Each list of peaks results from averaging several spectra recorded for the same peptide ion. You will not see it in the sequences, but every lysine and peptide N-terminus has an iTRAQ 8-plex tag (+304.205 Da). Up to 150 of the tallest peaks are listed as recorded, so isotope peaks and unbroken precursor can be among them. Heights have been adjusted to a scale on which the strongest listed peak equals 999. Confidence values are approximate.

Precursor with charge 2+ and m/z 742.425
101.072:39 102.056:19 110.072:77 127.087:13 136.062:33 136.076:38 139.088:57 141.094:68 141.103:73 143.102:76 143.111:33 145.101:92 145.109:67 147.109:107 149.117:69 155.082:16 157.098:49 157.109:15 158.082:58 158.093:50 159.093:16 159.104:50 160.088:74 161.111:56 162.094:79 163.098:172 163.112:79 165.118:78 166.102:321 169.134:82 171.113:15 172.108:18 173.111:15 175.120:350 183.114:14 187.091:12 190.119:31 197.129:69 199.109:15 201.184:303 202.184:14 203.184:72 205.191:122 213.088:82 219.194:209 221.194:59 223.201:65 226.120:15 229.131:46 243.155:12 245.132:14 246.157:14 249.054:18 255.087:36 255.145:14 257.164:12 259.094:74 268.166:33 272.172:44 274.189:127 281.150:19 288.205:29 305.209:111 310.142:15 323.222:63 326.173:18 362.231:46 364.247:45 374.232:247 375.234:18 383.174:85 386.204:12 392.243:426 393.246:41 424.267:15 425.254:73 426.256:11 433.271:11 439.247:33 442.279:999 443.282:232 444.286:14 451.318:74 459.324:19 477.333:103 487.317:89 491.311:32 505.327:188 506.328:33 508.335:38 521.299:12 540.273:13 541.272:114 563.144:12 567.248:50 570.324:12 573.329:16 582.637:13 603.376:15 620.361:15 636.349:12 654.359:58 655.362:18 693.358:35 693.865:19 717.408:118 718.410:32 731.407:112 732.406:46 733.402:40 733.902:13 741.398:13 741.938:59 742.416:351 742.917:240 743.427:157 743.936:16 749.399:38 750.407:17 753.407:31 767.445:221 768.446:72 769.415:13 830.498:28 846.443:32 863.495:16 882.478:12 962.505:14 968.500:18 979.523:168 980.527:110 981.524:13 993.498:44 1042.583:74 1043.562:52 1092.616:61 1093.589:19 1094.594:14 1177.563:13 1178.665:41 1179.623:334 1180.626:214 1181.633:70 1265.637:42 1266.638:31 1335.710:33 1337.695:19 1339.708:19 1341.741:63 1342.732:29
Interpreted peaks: 175.120 [y1+ +R] | 246.157 [y2+ +A] | 442.279 [y4+ +PV] | 654.359 [y6+ +PD] | 767.445 [y7+ +I] | 882.478 [y8+ +D] | 979.523 [y9+ +P] | 1092.616 [y10+ +I] | 392.243 [b1+ +S] | 505.327 [b2+ +I] | 717.408 [b4+ +PD] | 830.498 [b5+ +I] | 1042.583 [b7+ +PD] | 157.109 [y1-H2O+] | 158.093 [y1-NH3+] | 229.131 [y2-NH3+] | 424.267 [y4-H2O+] | 425.254 [y4-NH3+] | 540.273 [y5-NH3+] | 636.349 [y6-H2O+] | 962.505 [y9-NH3+] | 487.317 [b2-H2O+] | 364.247 [a1+] | 477.333 [a2+] | 268.166 [int. PVA] | 310.142 [int. PDP] | 326.173 [int. IPD] | 305.209 [whole tag] | 393.246 [b1+ isotope] | 426.256 [y4-NH3+ isotope] | 443.282 [y4+ isotope] | 444.286 [y4+ 2nd isotope] | 506.328 [b2+ isotope] | 655.362 [y6+ isotope] | 718.410 [b4+ isotope] | 768.446 [y7+ isotope] | 980.527 [y9+ isotope] | 981.524 [y9+ 2nd isotope]
ID: SIPDIPDPVAR (99%)
Mods: only the fixed ones
Chemical formula: C59[13C]7H110N17[15N]O20
Bonds covered: 8 of 10
Species: Escherichia coli

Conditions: The sample was prepared from Escherichia coli. Fragment ions were generated by HCD.